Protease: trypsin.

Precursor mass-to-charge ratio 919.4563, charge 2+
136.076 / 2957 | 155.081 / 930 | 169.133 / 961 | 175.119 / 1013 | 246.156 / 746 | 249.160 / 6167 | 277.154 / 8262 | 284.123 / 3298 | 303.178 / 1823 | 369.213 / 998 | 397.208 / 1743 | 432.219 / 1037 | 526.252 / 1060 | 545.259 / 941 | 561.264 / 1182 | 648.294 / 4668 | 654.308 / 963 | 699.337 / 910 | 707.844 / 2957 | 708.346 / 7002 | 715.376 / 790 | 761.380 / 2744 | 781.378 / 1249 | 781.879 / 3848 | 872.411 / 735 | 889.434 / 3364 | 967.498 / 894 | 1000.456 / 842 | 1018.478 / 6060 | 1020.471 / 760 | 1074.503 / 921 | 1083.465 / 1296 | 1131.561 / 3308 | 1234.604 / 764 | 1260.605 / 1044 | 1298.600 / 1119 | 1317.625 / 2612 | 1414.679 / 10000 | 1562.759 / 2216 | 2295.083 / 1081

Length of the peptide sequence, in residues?
Peptide length = 15 residues.

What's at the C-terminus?
Arginine, written R.

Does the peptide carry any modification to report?
The answer is no.

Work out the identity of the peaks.
| m/z | ion |
|---|---|
| 136.076 | immonium Y |
| 155.081 | PG internal |
| 175.119 | y1+ |
| 249.160 | a2+ |
| 277.154 | b2+ |
| 284.123 | PGE internal |
| 303.178 | y2+ |
| 397.208 | PGEI internal |
| 432.219 | y3+ |
| 526.252 | PGEIE internal |
| 561.264 | y4+ |
| 648.294 | y5+ |
| 654.308 | PGEIEQ internal |
| 707.844 | y12++ |
| 761.380 | y6+ |
| 781.378 | y13++ |
| 872.411 | y7-NH3+ |
| 889.434 | y7+ |
| 1018.478 | y8+ |
| 1131.561 | y9+ |
| 1260.605 | y10+ |
| 1317.625 | y11+ |
| 1414.679 | y12+ |

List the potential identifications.
IYFPGEIEQLSEEQR (confident, 99%)

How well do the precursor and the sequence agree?
The error is +4.7 ppm, given a calculated m/z of 919.4520.

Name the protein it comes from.
Malate/L-lactate dehydrogenase (SMACR_03300, A0A8S9A4Q1), residues 317 to 331.

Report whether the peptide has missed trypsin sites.
None present.